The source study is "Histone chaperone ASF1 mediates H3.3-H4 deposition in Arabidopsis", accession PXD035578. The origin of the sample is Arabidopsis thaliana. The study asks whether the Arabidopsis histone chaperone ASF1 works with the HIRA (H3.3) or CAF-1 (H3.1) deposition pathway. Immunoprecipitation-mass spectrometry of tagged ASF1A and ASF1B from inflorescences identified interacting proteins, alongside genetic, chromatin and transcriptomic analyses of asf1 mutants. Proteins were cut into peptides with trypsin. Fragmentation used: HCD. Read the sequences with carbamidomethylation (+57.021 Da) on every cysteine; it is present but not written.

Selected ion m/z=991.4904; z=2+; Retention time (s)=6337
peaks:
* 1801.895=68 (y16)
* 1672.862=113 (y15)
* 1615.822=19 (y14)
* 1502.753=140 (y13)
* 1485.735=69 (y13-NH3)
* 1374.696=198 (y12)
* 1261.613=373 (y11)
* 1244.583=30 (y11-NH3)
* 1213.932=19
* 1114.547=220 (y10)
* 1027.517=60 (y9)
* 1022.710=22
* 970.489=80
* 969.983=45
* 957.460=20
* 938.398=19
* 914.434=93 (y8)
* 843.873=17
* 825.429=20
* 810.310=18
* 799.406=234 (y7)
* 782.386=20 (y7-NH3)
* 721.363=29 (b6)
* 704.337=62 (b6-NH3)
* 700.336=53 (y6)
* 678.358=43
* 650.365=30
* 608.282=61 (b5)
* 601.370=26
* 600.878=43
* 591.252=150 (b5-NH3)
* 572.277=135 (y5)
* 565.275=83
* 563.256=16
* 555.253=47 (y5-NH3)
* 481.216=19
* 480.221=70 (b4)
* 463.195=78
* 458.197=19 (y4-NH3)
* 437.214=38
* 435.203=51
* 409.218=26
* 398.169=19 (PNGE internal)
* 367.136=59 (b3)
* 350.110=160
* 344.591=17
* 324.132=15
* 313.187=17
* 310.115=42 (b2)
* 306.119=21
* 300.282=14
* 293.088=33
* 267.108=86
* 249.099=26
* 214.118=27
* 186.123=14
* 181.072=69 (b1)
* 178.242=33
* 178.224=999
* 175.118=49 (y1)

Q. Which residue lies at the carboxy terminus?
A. The residue is arginine (R).

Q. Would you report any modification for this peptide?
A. Yes, this peptide has carbamylation on the N-terminus.

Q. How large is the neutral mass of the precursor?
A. Applying (m/z − 1.00728) × 2 yields 1980.966 Da.

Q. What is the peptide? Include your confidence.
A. [Carbamyl]-HEGLQIFSIDVQPNGER, 0.90

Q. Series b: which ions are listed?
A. b1, b2, b3, b4, b5 and b6.